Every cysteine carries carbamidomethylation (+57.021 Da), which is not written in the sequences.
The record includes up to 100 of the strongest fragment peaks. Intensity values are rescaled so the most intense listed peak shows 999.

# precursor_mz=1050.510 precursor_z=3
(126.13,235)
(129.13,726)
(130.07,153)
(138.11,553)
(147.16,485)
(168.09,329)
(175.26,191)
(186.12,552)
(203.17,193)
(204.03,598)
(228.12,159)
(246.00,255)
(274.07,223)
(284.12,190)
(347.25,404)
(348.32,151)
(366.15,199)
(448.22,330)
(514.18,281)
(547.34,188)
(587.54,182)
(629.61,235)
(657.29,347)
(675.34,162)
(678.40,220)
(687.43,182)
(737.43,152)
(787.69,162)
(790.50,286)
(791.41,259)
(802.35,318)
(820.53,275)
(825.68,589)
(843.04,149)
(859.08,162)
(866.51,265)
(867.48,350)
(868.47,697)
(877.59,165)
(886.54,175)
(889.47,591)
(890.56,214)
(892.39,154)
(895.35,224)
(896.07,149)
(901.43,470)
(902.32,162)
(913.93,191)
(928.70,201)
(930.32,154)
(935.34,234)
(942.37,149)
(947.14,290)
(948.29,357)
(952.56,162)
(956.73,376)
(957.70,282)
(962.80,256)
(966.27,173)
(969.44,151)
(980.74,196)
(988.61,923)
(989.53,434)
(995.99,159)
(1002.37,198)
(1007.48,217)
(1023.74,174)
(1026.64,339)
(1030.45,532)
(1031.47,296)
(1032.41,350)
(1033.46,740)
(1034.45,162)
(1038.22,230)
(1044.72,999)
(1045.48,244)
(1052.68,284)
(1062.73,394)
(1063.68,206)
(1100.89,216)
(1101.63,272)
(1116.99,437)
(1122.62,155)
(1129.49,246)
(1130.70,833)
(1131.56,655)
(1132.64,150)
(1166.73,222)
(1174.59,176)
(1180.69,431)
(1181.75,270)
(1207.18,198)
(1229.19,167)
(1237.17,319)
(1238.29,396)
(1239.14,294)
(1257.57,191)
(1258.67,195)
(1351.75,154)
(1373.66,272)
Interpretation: GKWERPFEVKDTEEEDFHVDQVTTVK isolated at M+1
P(correct): 0.30
Competing matches: GKWERPFEVKDTEEEDFHVDQ(+0.98)VTTVK 0.25
Fragment ions (top candidate):
  129.13 y1-H2O
  147.16 y1
  168.09 b2-H2O
  186.12 b2
  228.12 y2-H2O
  347.25 y3
  448.22 y4
  547.34 y5
  629.61 b10^2
  657.29 b5
  675.34 y6
  737.43 b12^2 or b6-NH3
  790.50 y7
  802.35 b13^2
  866.51 b14^2
  889.47 y8
  890.56 y8 isotope
  901.43 b7
  902.32 b7 isotope
  988.61 b16^2
  1026.64 y9
  1030.45 b8
  1031.47 b8 isotope
  1129.49 b9
  1130.70 b18^2
  1257.57 b10

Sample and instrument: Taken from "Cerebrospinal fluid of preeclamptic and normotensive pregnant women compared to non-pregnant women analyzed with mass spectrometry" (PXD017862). The sample material stems from Homo sapiens. Recorded for this sample: material: cerebrospinal fluid. Peptides were produced with trypsin as the protease. Instrument: Orbitrap Fusion Lumos, HCD. MS2 resolution: low (0.5 m/z tolerance).